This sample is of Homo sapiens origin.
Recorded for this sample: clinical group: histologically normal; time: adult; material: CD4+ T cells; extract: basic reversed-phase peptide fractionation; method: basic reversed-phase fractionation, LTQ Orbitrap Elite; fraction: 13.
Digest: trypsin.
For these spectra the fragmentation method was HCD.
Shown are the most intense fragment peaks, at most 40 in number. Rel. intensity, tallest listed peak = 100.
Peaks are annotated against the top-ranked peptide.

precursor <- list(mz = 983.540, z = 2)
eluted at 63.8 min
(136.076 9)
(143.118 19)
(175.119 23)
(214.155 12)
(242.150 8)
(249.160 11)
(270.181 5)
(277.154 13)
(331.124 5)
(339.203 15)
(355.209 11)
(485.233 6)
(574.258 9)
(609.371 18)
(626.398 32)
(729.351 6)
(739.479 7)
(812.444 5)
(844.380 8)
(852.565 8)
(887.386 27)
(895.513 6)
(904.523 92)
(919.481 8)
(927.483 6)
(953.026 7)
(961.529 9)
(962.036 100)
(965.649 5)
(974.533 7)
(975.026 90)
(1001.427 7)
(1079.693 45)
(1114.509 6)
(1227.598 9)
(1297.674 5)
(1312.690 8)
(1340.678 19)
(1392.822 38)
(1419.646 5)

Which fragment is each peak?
{"y1 +R": 175.12, "y5": 626.40, "y6 +I": 739.48, "y7 +L": 852.57, "y8 +I": 965.65, "y9 +N": 1079.69, "y12 +PTD": 1392.82, "y16++": 904.52, "b3 +(+43.01)-DAT": 331.12, "b5 +SR": 574.26, "b8 +PTD": 887.39, "b9 +N": 1001.43, "b10 +I": 1114.51, "b11 +L": 1227.60, "b12 +I": 1340.68, "y5-NH3": 609.37, "y16-H2O++": 895.51, "a12": 1312.69, "precursor-H2O++": 974.53, "precursor-NH3++": 975.03, "internal QL-CO": 214.16, "internal QL": 242.15, "internal IPQ": 339.20, "internal RPT": 355.21}

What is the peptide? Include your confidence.
(+43.01)-DATSRPTDNILIPQLIR
Estimated confidence: 0.99

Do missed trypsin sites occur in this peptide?
No site was missed.